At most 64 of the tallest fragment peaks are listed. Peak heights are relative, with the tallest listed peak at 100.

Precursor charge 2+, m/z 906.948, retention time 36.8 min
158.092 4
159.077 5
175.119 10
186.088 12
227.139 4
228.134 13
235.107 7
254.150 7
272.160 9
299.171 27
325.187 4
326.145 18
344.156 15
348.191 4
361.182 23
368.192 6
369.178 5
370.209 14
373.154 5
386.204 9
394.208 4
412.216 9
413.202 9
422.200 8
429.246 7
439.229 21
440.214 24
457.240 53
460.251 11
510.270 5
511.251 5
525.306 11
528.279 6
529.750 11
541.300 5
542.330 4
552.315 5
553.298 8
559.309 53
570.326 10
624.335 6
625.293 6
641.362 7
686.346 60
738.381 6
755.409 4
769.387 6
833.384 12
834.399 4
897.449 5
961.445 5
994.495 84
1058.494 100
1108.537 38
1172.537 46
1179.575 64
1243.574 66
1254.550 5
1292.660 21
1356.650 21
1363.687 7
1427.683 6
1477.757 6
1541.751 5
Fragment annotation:
y(1)-NH3: 158.092
b(2): 159.077
y(1): 175.119
int(NA): 186.088
int(IN): 228.134
b(3)-H2O: 254.150
b(3): 272.160
int(AIN): 299.171
y(3)-NH3: 344.156
y(3): 361.182
b(4)-H2O: 368.192
b(4)-NH3: 369.178
int(AINA): 370.209
int(PQM(ox)): 373.154
b(4): 386.204
a(5): 429.246
b(5)-H2O: 439.229
b(5)-NH3: 440.214
b(5): 457.240
y(4): 460.251
y(9)++: 529.750
a(6): 542.330
b(6)-H2O: 552.315
b(6)-NH3: 553.298
b(6): 570.326
b(7)-NH3: 624.335
b(7): 641.362
y(6): 686.346
b(8)-NH3: 738.381
b(8): 755.409
y(7)-CH4SO: 769.387
y(7): 833.384
y(8)-CH4SO: 897.449
y(8): 961.445
y(9)-CH4SO: 994.495
y(9): 1058.494
y(10)-CH4SO: 1108.537
y(10): 1172.537
y(11)-CH4SO: 1179.575
y(11): 1243.574
y(12)-CH4SO: 1292.660
y(12): 1356.650
y(13): 1427.683
y(14): 1541.751
Top candidate: SAINAIANPQM(ox)PEVGER (prob. 0.99)
Formula: C75H125N23O27S
Share of listed intensity explained: 83%
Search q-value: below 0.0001
Protein: Polyribonucleotide nucleotidyltransferase (pnp, Q0RDT1)
Protein positions: 633-649
Organism: Frankia alni
Precursor neutral mass: 1811.881 Da

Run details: Biological source: Frankia alni ACN14a. Digestion was done with trypsin. Which instrument? Q Exactive.